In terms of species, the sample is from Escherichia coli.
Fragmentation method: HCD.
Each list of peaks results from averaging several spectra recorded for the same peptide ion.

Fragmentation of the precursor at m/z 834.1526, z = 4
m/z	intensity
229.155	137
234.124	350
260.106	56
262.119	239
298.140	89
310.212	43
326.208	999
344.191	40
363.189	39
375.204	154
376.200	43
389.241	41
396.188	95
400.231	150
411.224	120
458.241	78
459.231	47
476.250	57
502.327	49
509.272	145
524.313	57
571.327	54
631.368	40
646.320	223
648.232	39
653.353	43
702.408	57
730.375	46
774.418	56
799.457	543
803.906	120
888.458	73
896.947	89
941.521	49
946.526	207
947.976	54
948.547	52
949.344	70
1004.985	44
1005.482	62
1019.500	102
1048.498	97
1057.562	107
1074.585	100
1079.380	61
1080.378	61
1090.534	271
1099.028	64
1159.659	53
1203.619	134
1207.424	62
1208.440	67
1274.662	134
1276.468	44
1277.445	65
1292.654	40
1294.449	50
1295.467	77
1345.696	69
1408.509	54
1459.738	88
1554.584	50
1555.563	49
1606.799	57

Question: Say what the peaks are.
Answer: 363.19 = y3, 646.32 = y5, 774.42 = y6, 888.46 = y7, 1019.50 = y8, 1090.53 = y9, 1203.62 = y10, 1274.66 = y11, 1345.70 = y12, 1459.74 = y13, 730.38 = y13^2, 1606.80 = y14, 803.91 = y14^2, 896.95 = y15^2, 1004.99 = y17^2, 1048.50 = y18^2, 1099.03 = y19^2, 262.12 = b2, 375.20 = b3, 476.25 = b4, 458.24 = b4-H2O, 571.33 = b5-H2O, 234.12 = a2, 1005.48 = y17^2 13C

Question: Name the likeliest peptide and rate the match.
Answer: NFITLFTGNETSDTWFNAAIAMNKPWSEK, probability 99%